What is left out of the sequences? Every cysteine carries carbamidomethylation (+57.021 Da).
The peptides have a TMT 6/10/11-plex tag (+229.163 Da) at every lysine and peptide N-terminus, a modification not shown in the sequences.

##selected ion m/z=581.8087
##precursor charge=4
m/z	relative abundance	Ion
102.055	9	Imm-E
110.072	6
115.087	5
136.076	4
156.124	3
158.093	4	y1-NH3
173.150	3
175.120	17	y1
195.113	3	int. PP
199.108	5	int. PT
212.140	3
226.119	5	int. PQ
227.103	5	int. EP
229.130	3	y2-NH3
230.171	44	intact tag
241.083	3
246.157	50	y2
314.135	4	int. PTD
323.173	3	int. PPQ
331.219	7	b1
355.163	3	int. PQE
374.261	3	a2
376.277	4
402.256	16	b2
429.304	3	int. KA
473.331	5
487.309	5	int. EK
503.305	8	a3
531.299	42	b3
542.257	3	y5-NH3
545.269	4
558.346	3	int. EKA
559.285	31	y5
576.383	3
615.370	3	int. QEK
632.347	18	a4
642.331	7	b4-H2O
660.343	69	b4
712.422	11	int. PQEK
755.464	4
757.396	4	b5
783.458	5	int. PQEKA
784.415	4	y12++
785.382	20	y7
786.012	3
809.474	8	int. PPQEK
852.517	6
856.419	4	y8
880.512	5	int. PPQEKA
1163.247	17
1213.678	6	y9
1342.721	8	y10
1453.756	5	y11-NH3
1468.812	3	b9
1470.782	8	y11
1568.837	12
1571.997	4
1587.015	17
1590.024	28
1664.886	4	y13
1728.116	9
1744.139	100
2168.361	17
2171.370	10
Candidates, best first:
* TAEEPPQEKAPEPTDAR	99%
Modified residues: only the fixed ones
Chemical formula: C94[13C]8H164N24[15N]2O35
Calculated monoisotopic mass: 2323.2061 Da
Precursor error: -0.2 ppm
Share of listed intensity explained: 64%
Cleavages seen: 13 of 16
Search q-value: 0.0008
Species: Homo sapiens
Observed mass: 2323.206 Da

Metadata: Source species: Homo sapiens. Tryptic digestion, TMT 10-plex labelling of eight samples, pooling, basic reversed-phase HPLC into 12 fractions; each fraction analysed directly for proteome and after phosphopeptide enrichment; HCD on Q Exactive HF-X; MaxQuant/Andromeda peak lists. Experimental condition: strain: iPSC line with NKX2-1 GFP and SFTPC tdTomato reporters; material: iPSC-derived alveolar epithelial type 2 cells; genotype: doxycycline-inducible KRAS G12D in AAVS1; extract: whole proteome; tmt mix: doxycycline vs vehicle. Digestion was done with trypsin. Instrument of acquisition: Q Exactive HF-X. Fragment peaks have been charge-reduced to 1+ wherever their charge could be determined.